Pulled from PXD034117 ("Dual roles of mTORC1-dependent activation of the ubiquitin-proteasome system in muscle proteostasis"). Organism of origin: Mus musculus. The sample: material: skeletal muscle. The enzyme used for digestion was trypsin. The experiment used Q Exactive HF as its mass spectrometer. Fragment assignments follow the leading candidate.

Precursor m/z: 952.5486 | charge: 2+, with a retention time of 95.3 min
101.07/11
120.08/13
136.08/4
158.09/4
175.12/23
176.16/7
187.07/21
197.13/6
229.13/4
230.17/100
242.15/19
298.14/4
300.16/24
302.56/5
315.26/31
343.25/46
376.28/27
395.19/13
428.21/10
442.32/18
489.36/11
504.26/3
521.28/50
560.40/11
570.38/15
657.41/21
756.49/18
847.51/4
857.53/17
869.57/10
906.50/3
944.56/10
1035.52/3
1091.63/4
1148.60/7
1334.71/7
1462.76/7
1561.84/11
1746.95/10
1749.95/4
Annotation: [(230.17, "tag ion"), (521.28, "y_4+"), (343.25, "b_1+"), (315.26, "a_1+"), (175.12, "y_1+"), (657.41, "b_4+"), (242.15, "internal-IQ"), (756.49, "b_5+"), (442.32, "b_2+"), (570.38, "b_3+"), (120.08, "Imm-F"), (395.19, "y_7-NH3++"), (1561.84, "y_14+"), (101.07, "Imm-Q"), (869.57, "b_6+"), (1334.71, "y_12+"), (1148.60, "y_10+"), (1462.76, "y_13+"), (229.13, "y_2-NH3+"), (158.09, "y_1-NH3+"), (1035.52, "y_9+"), (504.26, "y_4-NH3+")]
Match: (tmt)-IVQSVIQTAVDQFAR 99%
Modified residues: a TMT 6/10/11-plex tag on the N-terminus; Molecular formula: C82[13C]4H143N22[15N]O25; Mass error: +5.1 ppm; Cleavages seen: 8 of 14; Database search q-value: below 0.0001; From protein: A-kinase anchor protein 12 (Akap12, Q9WTQ5); Residues: 1509-1523; Taxon: Mus musculus; Order taken from the database: Q7-D11, Q12-A14